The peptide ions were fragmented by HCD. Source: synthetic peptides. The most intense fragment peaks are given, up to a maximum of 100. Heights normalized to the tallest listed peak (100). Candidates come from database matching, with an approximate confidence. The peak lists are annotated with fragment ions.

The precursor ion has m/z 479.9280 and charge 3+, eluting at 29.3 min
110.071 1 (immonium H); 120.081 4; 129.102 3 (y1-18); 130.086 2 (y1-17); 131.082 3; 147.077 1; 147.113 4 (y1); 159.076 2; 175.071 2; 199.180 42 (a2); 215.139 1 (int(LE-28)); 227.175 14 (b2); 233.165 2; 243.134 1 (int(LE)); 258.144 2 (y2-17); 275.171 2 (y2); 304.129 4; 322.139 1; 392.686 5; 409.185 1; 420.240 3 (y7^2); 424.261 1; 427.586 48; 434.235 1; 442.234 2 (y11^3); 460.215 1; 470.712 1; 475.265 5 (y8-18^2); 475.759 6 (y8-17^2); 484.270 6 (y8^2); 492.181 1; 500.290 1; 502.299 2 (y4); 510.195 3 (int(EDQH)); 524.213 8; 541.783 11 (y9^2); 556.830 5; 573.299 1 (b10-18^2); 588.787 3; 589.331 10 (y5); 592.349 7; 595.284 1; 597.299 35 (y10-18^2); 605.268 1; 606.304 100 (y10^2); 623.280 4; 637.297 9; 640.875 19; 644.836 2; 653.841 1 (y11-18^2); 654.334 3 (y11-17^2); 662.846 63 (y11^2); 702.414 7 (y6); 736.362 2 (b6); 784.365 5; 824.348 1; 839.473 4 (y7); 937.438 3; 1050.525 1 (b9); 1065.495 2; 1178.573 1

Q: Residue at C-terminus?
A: K = lysine.

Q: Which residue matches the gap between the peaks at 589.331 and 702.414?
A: The residue mass of leucine or isoleucine (L/I) is 113.084, which matches the gap of 113.083.

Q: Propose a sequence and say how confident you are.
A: LLEDQHLSNLQK, 99%